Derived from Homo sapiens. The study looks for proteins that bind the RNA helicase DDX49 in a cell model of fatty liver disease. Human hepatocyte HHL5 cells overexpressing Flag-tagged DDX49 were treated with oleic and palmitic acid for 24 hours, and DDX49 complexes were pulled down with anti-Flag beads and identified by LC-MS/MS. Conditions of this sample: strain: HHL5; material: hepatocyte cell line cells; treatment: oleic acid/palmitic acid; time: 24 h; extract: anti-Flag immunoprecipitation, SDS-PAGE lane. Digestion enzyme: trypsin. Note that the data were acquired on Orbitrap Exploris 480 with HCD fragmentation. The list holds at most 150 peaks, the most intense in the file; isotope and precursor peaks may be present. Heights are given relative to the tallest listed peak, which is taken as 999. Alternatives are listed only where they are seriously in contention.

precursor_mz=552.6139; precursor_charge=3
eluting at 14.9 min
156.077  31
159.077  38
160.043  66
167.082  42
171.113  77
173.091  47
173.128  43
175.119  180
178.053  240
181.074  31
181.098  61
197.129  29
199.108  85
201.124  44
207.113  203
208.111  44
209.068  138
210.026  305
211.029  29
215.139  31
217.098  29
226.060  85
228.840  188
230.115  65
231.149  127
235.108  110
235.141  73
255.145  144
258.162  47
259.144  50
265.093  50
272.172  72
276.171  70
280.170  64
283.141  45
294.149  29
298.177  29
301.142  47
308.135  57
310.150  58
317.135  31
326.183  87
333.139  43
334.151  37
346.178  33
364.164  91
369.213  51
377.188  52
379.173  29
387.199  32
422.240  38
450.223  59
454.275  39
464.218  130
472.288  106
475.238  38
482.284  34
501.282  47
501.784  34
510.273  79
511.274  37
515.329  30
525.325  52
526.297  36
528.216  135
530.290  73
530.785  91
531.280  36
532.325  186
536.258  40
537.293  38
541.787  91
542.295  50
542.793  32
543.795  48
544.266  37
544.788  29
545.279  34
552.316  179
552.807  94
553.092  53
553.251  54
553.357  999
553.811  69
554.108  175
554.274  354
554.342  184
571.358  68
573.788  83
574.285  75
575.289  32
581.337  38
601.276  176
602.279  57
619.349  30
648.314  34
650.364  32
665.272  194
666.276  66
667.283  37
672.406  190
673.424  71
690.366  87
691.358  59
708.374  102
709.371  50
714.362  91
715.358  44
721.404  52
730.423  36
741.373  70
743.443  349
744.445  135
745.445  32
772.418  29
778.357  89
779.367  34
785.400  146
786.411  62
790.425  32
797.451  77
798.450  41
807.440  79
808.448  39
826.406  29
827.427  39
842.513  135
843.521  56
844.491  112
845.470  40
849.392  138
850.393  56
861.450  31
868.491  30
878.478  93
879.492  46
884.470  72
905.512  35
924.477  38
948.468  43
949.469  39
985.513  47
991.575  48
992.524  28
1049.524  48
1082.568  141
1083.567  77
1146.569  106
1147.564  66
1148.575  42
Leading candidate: KFSFPTVALHSM(ox)M(ox)K (confidence 99%)
Theoretical neutral mass: 1654.8211 Da; Precursor mass error: -0.8 ppm; Cleavages seen: 9 of 13; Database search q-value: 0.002
Annotation:
b2-H2O+: 258.162
b2-NH3+: 259.144
b2+: 276.171
y2+: 294.149
y5-CH4SO++: 301.142
y5++: 333.139
b3-NH3+: 346.178
y3-CH4SO+: 377.188
y4-CH4SO+: 464.218
b4+: 510.273
b4+ M+1: 511.274
y4+: 528.216
prec-CH4SO+++: 531.280
y10-CH4SO++: 541.787
y10++: 573.788
y10++ M+1: 574.285
y5-CH4SO+: 601.276
y5-CH4SO+ M+1: 602.279
y5+: 665.272
y5+ M+1: 666.276
y5+ M+2: 667.283
b6-H2O+: 690.366
b6-NH3+: 691.358
b6+: 708.374
b6+ M+1: 709.371
y6-CH4SO+: 714.362
y6-CH4SO+ M+1: 715.358
y6+: 778.357
y6+ M+1: 779.367
y7-CH4SO+: 785.400
y7-CH4SO+ M+1: 786.411
b7-NH3+: 790.425
b7+: 807.440
b7+ M+1: 808.448
y7+: 849.392
y7+ M+1: 850.393
b8-NH3+: 861.450
b8+: 878.478
y8-CH4SO+: 884.470
y8+: 948.468
y8+ M+1: 949.469
y9-CH4SO+: 985.513
b9+: 991.575
y9+: 1049.524
y10-CH4SO+: 1082.568
y10-CH4SO+ M+1: 1083.567
y10+: 1146.569
y10+ M+1: 1147.564
y10+ M+2: 1148.575